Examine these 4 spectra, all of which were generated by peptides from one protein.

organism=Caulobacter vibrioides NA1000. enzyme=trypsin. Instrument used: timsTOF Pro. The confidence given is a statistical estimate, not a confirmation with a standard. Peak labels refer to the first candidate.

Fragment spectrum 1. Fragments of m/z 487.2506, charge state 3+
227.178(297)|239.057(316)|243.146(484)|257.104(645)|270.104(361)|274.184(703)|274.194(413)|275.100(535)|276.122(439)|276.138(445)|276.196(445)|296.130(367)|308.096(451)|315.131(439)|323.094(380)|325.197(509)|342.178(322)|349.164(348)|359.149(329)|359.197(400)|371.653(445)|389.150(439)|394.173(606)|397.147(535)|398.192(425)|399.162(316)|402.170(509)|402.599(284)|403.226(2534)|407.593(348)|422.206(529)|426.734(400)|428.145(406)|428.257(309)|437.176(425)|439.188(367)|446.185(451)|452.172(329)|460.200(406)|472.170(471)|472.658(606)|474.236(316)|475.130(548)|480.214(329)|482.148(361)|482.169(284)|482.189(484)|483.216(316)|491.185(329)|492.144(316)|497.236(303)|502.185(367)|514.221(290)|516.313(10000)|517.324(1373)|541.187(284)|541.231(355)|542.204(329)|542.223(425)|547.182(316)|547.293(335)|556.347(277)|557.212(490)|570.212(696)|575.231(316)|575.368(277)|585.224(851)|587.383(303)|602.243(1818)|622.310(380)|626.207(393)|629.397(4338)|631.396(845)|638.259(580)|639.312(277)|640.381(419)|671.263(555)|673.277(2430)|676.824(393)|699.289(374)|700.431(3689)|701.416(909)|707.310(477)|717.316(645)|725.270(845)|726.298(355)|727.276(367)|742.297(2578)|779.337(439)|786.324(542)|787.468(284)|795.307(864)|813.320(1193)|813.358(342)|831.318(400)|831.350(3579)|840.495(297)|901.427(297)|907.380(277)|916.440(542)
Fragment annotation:
516.313	y4+
629.397	y5+
700.431	y6+
831.350	b8+
742.297	b7-H2O+
403.226	y3+
673.277	b6+
602.243	b5+
585.224	b5-NH3+
274.184	y2+
371.653	b7-H2O++
315.131	internal ENA
359.149	b3+
840.495	y8-H2O+
787.468	y7+
Plausible peptides: {"DKDENASAILEVR": "almost certain, 99%"}

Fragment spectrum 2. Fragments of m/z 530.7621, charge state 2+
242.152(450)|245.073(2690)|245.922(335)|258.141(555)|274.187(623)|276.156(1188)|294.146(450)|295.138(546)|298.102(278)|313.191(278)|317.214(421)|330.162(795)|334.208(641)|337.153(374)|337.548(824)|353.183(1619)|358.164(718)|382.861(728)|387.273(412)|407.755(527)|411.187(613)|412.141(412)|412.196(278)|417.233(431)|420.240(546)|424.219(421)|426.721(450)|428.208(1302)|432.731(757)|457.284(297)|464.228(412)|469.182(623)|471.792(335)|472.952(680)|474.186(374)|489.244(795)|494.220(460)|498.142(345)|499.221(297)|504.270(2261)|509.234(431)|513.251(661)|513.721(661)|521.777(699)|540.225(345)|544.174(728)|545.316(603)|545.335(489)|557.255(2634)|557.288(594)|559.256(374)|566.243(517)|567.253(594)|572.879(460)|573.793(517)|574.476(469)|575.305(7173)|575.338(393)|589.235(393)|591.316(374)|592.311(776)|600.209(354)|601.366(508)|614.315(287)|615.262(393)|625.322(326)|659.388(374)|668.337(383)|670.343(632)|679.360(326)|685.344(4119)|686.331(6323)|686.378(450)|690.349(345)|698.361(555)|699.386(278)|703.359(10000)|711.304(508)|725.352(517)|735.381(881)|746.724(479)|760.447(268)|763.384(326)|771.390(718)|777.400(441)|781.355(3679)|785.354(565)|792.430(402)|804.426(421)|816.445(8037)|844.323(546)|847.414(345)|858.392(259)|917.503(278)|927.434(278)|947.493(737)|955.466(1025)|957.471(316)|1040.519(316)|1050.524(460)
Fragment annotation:
703.359	y6+
816.445	y7+
575.305	y5+
686.331	y6-NH3+
685.344	y6-H2O+
245.073	b2+
557.255	b5+
504.270	y4+
276.156	y2+
330.162	a3+
358.164	b3+
670.343	b6+
557.288	y5-H2O+
785.354	b7+
258.141	y2-H2O+
242.152	internal IQ
540.225	b5-NH3+
Plausible peptides: {"DEIQALDEK": "almost certain, 99%"}

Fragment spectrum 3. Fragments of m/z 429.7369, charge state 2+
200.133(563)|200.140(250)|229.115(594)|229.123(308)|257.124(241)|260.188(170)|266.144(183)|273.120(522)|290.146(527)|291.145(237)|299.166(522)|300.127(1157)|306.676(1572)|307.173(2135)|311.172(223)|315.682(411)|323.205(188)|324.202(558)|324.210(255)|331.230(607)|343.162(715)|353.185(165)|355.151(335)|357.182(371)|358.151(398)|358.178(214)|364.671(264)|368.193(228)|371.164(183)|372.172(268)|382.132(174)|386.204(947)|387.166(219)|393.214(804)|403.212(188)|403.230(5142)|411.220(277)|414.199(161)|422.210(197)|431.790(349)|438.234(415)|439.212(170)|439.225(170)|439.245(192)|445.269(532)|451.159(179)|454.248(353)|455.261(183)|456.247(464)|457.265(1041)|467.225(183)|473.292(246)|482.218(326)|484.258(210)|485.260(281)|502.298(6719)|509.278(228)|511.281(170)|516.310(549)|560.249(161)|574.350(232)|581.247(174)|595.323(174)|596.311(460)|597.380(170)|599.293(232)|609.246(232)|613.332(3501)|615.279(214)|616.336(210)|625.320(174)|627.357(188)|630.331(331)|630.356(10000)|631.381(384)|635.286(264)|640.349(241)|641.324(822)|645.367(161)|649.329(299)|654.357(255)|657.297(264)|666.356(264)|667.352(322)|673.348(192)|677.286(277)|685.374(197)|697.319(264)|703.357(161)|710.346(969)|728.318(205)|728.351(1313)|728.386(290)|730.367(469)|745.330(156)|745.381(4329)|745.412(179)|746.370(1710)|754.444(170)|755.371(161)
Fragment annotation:
630.356	y5+
502.298	y4+
403.230	y3+
745.381	y6+
613.332	y5-NH3+
307.173	y5-NH3++
306.676	y5-H2O++
728.351	y6-NH3+
386.204	y3-NH3+
343.162	internal DQV
229.115	b2+
290.146	y2+
273.120	y2-NH3+
456.247	b4+
438.234	b4-H2O+
315.682	y5++
357.182	b3+
439.225	b4-NH3+
Plausible peptides: {"LDQVLDR": "highly likely, 95%"}

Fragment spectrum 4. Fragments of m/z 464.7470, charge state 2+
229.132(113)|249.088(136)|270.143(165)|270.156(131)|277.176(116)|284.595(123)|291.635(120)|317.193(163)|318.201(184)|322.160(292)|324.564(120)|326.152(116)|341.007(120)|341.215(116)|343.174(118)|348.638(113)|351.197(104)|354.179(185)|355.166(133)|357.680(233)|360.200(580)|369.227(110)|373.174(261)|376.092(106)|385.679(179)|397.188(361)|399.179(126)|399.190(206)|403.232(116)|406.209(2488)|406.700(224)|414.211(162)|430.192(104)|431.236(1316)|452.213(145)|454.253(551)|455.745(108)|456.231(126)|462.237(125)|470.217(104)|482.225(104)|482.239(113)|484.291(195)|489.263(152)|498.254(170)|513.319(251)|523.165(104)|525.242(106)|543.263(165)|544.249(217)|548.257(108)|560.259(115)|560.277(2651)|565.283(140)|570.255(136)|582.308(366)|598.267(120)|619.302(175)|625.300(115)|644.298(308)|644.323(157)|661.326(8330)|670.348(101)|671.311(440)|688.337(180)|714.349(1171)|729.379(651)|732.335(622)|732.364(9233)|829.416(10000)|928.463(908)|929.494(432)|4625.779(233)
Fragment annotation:
829.416	y8+
732.364	y7+
661.326	y6+
560.277	y5+
406.209	y8-H2O++
431.236	y4+
714.349	y7-H2O+
360.200	y3+
644.298	y6-NH3+
322.160	y6-H2O++
373.174	internal ATEA
357.680	y7-H2O++
406.700	y8-NH3++
399.190	internal PATE
498.254	b5+
270.143	internal PAT
414.211	y4-NH3+
456.231	precursor-NH3++
343.174	y3-NH3+
455.745	precursor-H2O++
430.192	internal TEAQ
Plausible peptides: {"VPATEAQGR": "almost certain, 99%"}
Likely interfering peptide: AEFQHAAR (2+, m/z 465.23): y3+ 317.193, y4+ 454.253, y5+ 582.308, y6+ 729.379

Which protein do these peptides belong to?
Peptide chain release factor 1 (prfA, Q9A9V5).

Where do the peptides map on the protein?
LDQVLDR (8-14), DEIQALDEK (76-84), DKDENASAILEVR (100-112), VPATEAQGR (183-191).

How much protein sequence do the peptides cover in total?
Residues covered: 38; residues in the protein: 356; coverage: 11%.